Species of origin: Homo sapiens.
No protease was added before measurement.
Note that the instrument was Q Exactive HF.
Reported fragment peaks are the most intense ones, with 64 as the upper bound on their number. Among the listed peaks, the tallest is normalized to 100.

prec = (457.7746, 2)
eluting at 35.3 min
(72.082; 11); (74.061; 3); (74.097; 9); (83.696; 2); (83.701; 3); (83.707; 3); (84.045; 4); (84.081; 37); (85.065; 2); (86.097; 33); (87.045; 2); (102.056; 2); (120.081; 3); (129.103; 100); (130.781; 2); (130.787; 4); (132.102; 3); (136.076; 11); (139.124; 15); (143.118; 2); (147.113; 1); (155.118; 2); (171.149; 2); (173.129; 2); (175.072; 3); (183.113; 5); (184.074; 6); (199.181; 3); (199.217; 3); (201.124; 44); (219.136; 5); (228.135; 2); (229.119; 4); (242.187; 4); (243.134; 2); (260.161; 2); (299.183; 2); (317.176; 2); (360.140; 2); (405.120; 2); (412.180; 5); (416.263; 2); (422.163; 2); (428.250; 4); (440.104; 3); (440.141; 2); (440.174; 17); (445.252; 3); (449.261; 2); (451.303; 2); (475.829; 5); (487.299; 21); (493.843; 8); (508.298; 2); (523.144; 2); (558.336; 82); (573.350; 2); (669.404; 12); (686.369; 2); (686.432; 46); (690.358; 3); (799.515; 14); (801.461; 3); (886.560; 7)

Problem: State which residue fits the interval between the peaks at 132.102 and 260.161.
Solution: The gap amounts to 128.059; the matching residue is glutamine (Q) at residue mass 128.059.

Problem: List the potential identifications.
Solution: DLKAARQL
Conf.: confident

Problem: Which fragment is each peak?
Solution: {"Q-NH3 immonium": 84.045, "K-NH3 immonium": 84.081, "L/I immonium": 86.097, "y1": 132.102, "a2": 201.124, "b2": 229.119, "int. LK": 242.187, "y2-NH3": 243.134, "y2": 260.161, "int. AAR": 299.183, "y3": 416.263, "b4": 428.250, "prec-NH3 2+": 449.261, "y4": 487.299, "y5": 558.336, "y6-NH3": 669.404, "y6": 686.432, "y7": 799.515}

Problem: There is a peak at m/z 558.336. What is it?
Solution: Identity of m/z 558.336: y5 - the last 5 residues (AARQL), charge 1+.

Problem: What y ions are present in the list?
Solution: y1, y2, y3, y4, y5, y6 and y7.

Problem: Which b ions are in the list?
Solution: b2 and b4.

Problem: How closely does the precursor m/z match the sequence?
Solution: Calculated m/z: 457.7745; error: +0.1 ppm.